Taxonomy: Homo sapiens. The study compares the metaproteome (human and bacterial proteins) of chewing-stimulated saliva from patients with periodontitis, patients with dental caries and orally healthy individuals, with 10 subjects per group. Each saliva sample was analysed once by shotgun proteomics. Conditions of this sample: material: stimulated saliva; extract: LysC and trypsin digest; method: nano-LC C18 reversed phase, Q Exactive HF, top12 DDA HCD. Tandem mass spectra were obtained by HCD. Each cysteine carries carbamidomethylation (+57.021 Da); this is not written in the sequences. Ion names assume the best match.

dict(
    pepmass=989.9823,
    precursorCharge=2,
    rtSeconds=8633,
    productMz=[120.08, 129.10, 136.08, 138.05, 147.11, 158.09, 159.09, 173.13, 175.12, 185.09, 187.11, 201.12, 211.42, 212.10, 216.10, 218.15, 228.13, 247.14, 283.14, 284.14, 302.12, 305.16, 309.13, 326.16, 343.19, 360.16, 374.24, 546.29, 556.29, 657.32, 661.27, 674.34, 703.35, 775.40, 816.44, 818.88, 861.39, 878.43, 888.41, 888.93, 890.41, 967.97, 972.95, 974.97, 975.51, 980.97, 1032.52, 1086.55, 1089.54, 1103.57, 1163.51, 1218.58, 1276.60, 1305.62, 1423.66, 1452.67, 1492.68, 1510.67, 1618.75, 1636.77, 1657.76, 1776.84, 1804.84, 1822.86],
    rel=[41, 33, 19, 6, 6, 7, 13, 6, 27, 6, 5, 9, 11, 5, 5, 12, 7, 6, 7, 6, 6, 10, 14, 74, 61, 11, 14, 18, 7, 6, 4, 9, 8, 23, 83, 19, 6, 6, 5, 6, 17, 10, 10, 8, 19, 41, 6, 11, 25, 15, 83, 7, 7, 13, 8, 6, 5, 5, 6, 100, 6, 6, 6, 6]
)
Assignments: {"175.12": "y1+ +R", "556.29": "y4+ +SFF", "703.35": "y5+ +F", "816.44": "y6+ +L", "1032.52": "y8+ +TD", "1089.54": "y9+ +G", "1218.58": "y10+ +E", "1305.62": "y11+ +S", "1452.67": "y12+ +F", "1636.77": "y14+ +PS", "818.88": "y14++", "343.19": "b2+ +WR", "674.34": "b5+ +PSF", "890.41": "b7+ +SE", "1163.51": "b10+ +GTD", "1276.60": "b11+ +L", "1423.66": "b12+ +F", "1657.76": "b14+ +SF", "1804.84": "b15+ +F", "158.09": "y1-NH3+", "305.16": "y2-NH3+", "1618.75": "y14-H2O+", "326.16": "b2-NH3+", "657.32": "b5-NH3+", "1492.68": "b13-H2O+", "1776.84": "a15+", "980.97": "precursor-H2O++", "185.09": "int. PS", "120.08": "imm(F)", "159.09": "imm(W)"}
First choice: WRPSFSEGTDLFSFFR
Reliability: 99%
PTMs: none | Elemental formula: C94H127N23O25 | Theoretical neutral mass: 1977.9373 Da | Share of listed intensity explained: 67% | Backbone bonds with an ion: 11 of 15 | Protein match: Alpha-2-macroglobulin-like protein 1 (A2ML1, A8K2U0) | Location: 661-676 | Neutral mass: 1977.950 Da | Order taken from the database: W1-R2, P3-S4, T9-D10, S13-F14